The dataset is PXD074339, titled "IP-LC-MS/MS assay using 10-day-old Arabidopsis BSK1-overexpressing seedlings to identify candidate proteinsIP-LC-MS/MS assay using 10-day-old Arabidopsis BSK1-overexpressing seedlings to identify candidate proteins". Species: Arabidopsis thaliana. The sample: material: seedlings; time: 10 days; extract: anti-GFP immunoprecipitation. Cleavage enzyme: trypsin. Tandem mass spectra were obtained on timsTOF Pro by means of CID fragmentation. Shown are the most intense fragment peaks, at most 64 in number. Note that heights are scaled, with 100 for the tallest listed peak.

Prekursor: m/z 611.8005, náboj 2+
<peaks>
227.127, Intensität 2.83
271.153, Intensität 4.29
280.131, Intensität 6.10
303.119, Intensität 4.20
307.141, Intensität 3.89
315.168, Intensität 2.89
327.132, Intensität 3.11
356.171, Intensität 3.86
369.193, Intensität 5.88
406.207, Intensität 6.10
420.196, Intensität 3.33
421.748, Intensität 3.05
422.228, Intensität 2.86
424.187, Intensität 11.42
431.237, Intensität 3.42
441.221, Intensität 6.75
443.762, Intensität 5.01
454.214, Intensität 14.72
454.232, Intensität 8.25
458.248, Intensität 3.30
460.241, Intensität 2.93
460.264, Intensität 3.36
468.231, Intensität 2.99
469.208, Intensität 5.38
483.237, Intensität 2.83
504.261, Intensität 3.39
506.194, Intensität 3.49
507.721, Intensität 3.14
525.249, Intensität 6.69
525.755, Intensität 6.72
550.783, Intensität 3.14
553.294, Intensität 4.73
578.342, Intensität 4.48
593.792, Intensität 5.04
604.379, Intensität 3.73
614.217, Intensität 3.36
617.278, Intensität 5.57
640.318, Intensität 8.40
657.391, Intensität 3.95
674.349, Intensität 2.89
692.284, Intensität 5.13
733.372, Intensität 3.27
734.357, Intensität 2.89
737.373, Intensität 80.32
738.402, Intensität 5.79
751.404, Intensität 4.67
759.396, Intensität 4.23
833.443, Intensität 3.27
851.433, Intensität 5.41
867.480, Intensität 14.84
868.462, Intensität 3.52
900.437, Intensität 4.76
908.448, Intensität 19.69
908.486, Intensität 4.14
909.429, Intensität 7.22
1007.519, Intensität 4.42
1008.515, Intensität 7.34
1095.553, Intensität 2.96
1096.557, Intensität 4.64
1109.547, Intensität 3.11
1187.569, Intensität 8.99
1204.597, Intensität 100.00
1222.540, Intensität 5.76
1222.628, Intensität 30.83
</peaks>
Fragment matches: 307.141 [y2+], 454.214 [y3+], 553.294 [y4+], 640.318 [y5+], 737.373 [y6+], 369.193 [y6++], 908.448 [y8+], 1007.519 [y9+], 504.261 [y9++], 315.168 [b3+], 468.231 [b5-H2O+], 469.208 [b5-NH3+]
Leading candidate: QSVGNPSVFC(cam)K, probability 99%
PTMs: carbamidomethylation on C10
Chemical formula: C52H83N15O17S
Theoretical neutral mass: 1221.5812 Da
Matched intensity: 30%
Observed mass: 1221.586 Da